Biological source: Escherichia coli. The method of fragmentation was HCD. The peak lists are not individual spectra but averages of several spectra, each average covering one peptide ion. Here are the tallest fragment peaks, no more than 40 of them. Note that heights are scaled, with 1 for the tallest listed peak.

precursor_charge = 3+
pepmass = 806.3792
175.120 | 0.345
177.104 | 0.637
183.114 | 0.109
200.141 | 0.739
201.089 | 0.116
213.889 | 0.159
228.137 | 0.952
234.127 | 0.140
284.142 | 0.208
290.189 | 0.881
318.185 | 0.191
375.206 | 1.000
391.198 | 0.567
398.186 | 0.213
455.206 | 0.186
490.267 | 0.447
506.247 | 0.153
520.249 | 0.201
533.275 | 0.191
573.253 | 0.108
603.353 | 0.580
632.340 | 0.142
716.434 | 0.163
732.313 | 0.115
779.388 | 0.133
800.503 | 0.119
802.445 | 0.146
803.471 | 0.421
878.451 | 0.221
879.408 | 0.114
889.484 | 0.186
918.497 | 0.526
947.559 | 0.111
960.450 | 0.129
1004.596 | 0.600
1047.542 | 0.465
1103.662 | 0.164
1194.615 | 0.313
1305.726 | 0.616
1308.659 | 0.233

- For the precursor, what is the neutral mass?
  The neutral mass is 2416.116 Da, from (m/z − 1.00728) × 3.

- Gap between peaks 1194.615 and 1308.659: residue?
  The spacing comes out at 114.044. That corresponds to asparagine (N), residue mass 114.043.

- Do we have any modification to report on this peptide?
  Yes, as follows: carbamylation on M4.

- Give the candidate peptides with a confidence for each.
  VAFM[+43.0058]PWNGYNFEDSILVSER
How sure: 0.99

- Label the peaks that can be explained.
  y1+ = 175.12, y3+ = 391.20, y4+ = 490.27, y5+ = 603.35, y6+ = 716.43, y7+ = 803.47, y8+ = 918.50, y9+ = 1047.54, y10+ = 1194.62, y11+ = 1308.66, b3+ = 318.19, a3+ = 290.19, internal PWN = 398.19, internal PWNG = 455.21, internal PWNGYN = 732.31

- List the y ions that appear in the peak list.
  y1, y3, y4, y5, y6, y7, y8, y9, y10 and y11.